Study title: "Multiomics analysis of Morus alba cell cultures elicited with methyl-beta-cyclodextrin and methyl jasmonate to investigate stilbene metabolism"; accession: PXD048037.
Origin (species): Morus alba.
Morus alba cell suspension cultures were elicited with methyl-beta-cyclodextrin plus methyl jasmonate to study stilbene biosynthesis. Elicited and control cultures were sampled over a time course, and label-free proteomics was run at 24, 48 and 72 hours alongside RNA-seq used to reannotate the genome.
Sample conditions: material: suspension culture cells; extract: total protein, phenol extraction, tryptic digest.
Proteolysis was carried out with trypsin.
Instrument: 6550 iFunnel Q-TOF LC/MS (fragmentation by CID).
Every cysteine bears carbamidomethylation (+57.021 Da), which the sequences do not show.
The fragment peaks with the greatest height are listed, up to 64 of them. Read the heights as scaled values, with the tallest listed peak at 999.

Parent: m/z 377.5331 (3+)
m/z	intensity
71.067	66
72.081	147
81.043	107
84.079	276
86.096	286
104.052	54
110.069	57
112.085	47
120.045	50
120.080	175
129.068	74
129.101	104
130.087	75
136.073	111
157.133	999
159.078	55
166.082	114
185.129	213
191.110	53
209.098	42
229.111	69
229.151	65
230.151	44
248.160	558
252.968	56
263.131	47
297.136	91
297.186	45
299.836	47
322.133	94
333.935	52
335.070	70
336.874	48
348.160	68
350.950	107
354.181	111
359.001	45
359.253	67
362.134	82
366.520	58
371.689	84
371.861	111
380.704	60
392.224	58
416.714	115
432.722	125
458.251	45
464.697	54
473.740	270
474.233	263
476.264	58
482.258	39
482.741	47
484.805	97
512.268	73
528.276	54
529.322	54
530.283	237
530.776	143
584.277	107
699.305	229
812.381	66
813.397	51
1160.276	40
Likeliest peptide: ALDAFHLDTK
ID confidence: 99%
PTMs: none | Elemental formula: C51H79N13O16 | Theoretical neutral mass: 1129.5768 Da | Share of listed intensity explained: 42% | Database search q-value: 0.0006 | Protein match: Serine hydroxymethyltransferase (L484_004124, W9SNS7) | Protein positions: 145-154 | Precursor neutral mass: 1129.577 Da | Order not shown by the fragments: D3-A4, F5-H6, L7-D8, T9-K10
Labelled peaks: 248.160 is y2 | 476.264 is y4 | 380.704 is y6++ | 473.740 is y8++ | 530.283 is y9++ | 185.129 is b2 | 130.087 is y1-NH3 | 230.151 is y2-H2O | 157.133 is a2 | 371.861 is precursor-NH3+++ | 86.096 is immonium L/I | 110.069 is immonium H | 120.080 is immonium F